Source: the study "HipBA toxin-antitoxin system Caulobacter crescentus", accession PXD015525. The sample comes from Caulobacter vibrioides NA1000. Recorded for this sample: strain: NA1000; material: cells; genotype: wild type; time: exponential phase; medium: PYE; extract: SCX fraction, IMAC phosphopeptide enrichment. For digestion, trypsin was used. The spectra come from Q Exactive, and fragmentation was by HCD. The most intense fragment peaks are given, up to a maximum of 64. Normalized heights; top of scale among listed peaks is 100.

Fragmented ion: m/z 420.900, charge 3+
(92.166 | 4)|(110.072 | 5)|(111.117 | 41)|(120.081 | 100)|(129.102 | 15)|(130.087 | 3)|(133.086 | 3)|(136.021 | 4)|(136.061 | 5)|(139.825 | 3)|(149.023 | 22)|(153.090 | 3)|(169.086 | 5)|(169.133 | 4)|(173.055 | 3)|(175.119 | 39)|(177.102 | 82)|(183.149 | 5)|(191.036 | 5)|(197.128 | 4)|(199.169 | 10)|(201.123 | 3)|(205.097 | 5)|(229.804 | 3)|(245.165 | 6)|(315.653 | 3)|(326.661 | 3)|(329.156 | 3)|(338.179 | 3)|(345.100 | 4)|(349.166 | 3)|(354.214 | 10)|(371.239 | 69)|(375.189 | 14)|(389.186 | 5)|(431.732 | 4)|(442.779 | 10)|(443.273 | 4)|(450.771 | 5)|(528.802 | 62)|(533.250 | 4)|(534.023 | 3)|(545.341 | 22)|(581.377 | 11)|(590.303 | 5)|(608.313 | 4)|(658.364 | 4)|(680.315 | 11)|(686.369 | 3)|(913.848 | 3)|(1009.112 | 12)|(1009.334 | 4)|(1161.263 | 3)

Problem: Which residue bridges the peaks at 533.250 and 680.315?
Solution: The spacing of 147.065 matches phenylalanine (F), whose residue mass is 147.068.

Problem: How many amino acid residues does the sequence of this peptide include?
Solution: Residue count: 11.

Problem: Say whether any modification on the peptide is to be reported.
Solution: Modifications to report: none.

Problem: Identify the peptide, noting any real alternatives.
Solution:
  GFGDRFPIPVR	very high

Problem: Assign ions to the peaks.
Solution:
- immonium F, 120.081
- internal-PV-CO, 169.133
- internal-GD, 173.055
- y1, 175.119
- a2, 177.102
- internal-PV, 197.128
- b2, 205.097
- internal-GDR, 329.156
- y3-NH3, 354.214
- y3, 371.239
- b7++, 389.186
- y7++, 442.779
- y9++, 528.802
- b5, 533.250
- y5, 581.377
- b6, 680.315

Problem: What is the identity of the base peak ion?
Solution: mz=120.081; ion=immonium F; description=the immonium ion of phenylalanine